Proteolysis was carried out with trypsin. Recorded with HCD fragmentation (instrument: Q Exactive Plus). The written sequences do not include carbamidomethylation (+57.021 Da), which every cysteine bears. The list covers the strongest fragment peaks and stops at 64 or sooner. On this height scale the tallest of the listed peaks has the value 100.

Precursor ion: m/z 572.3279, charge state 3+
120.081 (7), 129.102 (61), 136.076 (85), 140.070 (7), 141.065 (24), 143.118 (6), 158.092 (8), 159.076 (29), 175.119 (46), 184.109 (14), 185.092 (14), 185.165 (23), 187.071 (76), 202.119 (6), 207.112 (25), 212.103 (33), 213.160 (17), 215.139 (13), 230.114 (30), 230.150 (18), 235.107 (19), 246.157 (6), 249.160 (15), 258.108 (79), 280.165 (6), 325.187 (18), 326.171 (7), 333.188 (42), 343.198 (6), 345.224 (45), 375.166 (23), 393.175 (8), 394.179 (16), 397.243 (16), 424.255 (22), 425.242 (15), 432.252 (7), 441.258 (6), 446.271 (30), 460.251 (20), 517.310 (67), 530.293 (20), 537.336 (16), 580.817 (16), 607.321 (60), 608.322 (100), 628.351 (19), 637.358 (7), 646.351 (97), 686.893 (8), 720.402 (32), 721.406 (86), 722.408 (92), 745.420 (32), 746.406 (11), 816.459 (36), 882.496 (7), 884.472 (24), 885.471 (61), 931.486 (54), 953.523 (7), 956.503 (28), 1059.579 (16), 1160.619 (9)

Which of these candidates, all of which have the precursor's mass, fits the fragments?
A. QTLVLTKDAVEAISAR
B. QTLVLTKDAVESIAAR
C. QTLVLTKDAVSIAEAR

It's A: QTLVLTKDAVEAISAR. Matches among the b and y ions: 17 for A, 15 for B and 15 for C.

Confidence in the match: firm, 99%
Fragment assignments: 646.351 is y6, 517.310 is y5, 931.486 is y9, 175.119 is y1, 333.188 is y3, 816.459 is y8, 212.103 is b2-H2O, 745.420 is y7, 446.271 is y4, 230.114 is b2, 424.255 is b4-H2O, 530.293 is y10(2+), 325.187 is b3-H2O, 580.817 is y11(2+), 537.336 is b5-H2O, 1059.579 is y10, 425.242 is b4-NH3, 1160.619 is y11, 686.893 is y13(2+), 158.092 is y1-NH3, 953.523 is b9-NH3, 637.358 is y12(2+), 326.171 is b3-NH3, 882.496 is b8-NH3, 441.258 is b8-H2O(2+), 202.119 is a2, 343.198 is b3, 246.157 is y2
Likely co-fragmented peptide: ADAYIFDAVR/2 at m/z 570.79, with 187.071 is b2, 258.108 is b3, 345.224 is y3, 460.251 is y4, 607.321 is y5, 720.402 is y6